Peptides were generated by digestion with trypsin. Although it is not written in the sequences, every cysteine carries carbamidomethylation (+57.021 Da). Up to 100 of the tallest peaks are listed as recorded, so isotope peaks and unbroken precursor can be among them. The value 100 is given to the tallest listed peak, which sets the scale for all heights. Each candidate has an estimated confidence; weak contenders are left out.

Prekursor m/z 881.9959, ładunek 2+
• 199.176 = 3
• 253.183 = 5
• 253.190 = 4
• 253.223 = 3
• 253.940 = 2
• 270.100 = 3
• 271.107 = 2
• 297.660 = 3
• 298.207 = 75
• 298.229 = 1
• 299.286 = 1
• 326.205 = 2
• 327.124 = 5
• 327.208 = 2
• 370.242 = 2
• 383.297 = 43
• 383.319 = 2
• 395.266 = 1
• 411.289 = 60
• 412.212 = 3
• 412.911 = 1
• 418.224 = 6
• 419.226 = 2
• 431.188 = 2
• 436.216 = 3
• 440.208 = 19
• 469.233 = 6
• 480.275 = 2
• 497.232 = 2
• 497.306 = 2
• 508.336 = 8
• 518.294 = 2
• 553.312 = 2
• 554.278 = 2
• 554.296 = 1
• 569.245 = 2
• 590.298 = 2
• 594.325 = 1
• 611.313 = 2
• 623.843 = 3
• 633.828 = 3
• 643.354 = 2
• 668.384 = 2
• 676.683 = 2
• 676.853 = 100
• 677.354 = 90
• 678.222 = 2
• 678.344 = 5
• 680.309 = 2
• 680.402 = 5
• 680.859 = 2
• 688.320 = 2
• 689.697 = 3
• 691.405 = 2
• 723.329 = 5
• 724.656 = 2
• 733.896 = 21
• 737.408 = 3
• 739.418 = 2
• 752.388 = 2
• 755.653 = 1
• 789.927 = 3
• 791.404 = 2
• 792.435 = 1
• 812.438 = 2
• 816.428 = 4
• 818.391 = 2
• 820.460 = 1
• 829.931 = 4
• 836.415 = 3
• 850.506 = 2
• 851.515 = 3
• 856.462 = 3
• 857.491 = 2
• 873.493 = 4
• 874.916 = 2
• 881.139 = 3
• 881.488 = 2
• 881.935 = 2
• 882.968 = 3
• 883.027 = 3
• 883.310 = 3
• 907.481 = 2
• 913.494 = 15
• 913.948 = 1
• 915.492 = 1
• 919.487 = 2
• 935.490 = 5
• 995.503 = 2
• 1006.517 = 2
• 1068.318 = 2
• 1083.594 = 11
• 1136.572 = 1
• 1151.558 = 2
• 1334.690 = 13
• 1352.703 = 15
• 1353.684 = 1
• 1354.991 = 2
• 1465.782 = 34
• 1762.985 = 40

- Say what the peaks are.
  298.207 = b3 | 383.297 = a4 | 395.266 = int ALIP | 411.289 = b4 | 418.224 = y4 | 419.226 = y4 M+1 | 440.208 = int PGDGI | 497.232 = int PGDGIG | 508.336 = b5 | 676.853 = y14++ | 677.354 = y14++ M+1 | 680.402 = b7 | 737.408 = b8 | 789.927 = y16++ | 850.506 = b9 | 856.462 = y8 | 873.493 = precursor-NH3++ | 913.494 = y9 | 1083.594 = y11 | 1334.690 = y14-H2O | 1352.703 = y14 | 1465.782 = y15 | 1762.985 = precursor

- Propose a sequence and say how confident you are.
  IALIPGDGIGPEIVAEAK (confidence 0.99)